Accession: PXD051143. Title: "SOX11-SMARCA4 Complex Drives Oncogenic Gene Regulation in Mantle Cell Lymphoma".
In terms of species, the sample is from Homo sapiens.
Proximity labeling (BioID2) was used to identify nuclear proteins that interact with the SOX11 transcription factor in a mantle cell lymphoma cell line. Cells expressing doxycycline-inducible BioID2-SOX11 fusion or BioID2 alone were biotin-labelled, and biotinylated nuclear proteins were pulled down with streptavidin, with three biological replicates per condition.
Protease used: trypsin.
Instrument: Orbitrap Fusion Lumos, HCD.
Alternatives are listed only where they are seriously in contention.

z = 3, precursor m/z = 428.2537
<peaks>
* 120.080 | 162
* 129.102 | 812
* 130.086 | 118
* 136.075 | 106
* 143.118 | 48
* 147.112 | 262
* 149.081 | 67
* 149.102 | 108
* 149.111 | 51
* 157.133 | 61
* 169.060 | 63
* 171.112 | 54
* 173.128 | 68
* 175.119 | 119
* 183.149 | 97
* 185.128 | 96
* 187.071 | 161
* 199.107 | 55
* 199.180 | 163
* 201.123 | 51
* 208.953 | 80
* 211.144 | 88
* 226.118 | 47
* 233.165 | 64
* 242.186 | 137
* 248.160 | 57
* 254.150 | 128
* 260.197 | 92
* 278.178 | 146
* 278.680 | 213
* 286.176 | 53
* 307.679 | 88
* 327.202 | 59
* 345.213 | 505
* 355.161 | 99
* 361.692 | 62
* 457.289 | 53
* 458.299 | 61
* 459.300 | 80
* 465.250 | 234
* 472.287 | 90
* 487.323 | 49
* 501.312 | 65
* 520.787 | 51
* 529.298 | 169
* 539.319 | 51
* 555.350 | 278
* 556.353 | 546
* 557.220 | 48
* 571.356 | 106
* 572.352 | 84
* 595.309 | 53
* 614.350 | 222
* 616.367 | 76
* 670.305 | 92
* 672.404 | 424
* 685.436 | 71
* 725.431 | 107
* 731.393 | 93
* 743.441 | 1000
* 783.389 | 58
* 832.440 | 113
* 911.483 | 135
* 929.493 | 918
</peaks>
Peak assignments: 147.11: y1 +K | 614.35: y5 | 307.68: y5++ | 572.35: b5 | 129.10: y1-H2O | 130.09: y1-NH3 | 199.11: b2-NH3
Suggested sequence: KSSRLPP[Oxidation]EKPK
Reliability: very low
Alternatives: KSSRLPPEKP[Oxidation]K - very low
Same sequence; the site is what is uncertain.